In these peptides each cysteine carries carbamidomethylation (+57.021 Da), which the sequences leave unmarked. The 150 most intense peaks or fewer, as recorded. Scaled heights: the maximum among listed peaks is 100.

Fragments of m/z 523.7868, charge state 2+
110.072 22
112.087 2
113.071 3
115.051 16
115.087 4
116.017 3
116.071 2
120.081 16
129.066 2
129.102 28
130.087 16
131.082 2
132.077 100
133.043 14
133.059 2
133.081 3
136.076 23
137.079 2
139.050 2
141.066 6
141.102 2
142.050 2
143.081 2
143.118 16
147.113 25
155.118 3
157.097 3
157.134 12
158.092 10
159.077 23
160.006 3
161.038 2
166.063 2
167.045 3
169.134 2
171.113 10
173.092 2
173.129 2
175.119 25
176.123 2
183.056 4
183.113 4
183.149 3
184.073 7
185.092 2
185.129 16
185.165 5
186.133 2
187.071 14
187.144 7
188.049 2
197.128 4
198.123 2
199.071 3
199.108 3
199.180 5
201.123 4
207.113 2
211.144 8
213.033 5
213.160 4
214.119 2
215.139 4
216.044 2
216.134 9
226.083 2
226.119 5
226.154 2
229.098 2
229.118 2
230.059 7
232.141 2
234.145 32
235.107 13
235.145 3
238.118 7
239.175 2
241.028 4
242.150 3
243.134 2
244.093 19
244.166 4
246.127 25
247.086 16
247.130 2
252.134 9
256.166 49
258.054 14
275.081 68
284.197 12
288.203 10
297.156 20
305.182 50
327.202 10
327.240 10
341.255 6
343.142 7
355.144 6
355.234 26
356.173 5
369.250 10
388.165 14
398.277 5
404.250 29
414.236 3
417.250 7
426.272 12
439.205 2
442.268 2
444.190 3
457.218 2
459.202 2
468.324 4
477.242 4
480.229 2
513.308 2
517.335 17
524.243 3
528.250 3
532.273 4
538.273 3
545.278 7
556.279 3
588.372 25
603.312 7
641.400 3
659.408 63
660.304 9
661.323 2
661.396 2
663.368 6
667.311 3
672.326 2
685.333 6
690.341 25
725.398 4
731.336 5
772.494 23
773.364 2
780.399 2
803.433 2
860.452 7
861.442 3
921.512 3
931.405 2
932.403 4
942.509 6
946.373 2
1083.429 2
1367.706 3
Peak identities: y1 +K 147.113; y2 +S 234.145; y3 +A 305.182; y4 +V 404.250; y5 +L 517.335; y6 +A 588.372; y7 +A 659.408; y8 +I 772.494; b2 +NC 275.081; b3 +I 388.165; b4 +A 459.202; y1-18 129.102; y1-17 130.087; y2-18 216.134; y7-18 641.400; b2-17 258.054; a2 247.086; int IAA 256.166; int ALV 284.197; int AALV 355.234; int IAAL 369.250; Imm-C(cam) 133.043
Possible identities:
- NCIAALVASK (99%)
Modified residues: only the fixed ones
Error: +0.0 ppm
Explained intensity: 40%

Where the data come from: The study's record names Spodoptera frugiperda and Trichoplusia ni. Recorded for this sample: strain: Sf21; material: cells; extract: tryptic peptides, high pH reversed-phase prefractionated; method: MaxQuant Andromeda peak list, HCD FTMS. For digestion, trypsin was used. Note that fragments of known charge are reported as if singly charged.